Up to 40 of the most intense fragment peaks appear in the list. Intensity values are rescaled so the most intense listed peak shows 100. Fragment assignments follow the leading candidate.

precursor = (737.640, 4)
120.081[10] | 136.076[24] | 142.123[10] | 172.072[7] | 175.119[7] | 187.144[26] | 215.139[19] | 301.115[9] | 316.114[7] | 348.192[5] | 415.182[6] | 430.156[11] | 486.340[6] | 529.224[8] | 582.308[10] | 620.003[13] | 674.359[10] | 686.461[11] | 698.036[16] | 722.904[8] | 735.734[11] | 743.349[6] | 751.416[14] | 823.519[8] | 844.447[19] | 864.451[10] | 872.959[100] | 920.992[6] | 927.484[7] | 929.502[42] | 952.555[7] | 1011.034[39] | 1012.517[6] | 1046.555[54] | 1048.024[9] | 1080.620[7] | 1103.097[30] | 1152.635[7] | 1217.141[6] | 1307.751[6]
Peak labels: 175.12: y1 +R, 486.34: y4 +VLV, 686.46: y6 +SI, 823.52: y7 +H, 952.56: y8 +E, 1080.62: y9 +Q, 1307.75: y11 +NL, 722.90: y12++ +H, 751.42: y13++ +G, 844.45: y15++ +GE, 872.96: y16++ +G, 582.31: y16+++, 929.50: y17++ +I, 620.00: y17+++, 1011.03: y18++ +Y, 674.36: y18+++, 1046.56: y19++ +A, 698.04: y19+++, 1103.10: y20++ +I, 735.73: y20+++, 1152.64: y21++ +V, 1217.14: y22++ +E, 215.14: b2 +LT, 743.35: b7, 927.48: b9 +IA, 864.45: y16-NH3++, 920.99: y17-NH3++, 187.14: a2, 172.07: internal NG, 301.12: internal NGE, 316.11: internal GEE, 348.19: internal IAY, 415.18: internal GEEV, 430.16: internal NGEE, 136.08: Imm-Y
Proposed peptide: LTNGEEVIAYIGGEGHNLQEHSIVLVR
Estimated confidence: confident, 99%
Modified residues: none; Formula: C129H207N37O42; Explained intensity: 93%; Backbone bonds with an ion: 18 of 26; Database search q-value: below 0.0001; Protein's organism: Akkermansia muciniphila; Observed mass: 2946.531 Da

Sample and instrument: The sample was taken from Akkermansia muciniphila ATCC BAA-835. Conditions of this sample: strain: MucT (ATCC BAA-835); material: cells; medium: basal medium; treatment: vehicle control; time: 21 h. For digestion, trypsin was used. The measurements used Orbitrap Exploris 480 as the mass spectrometer and HCD for fragmentation.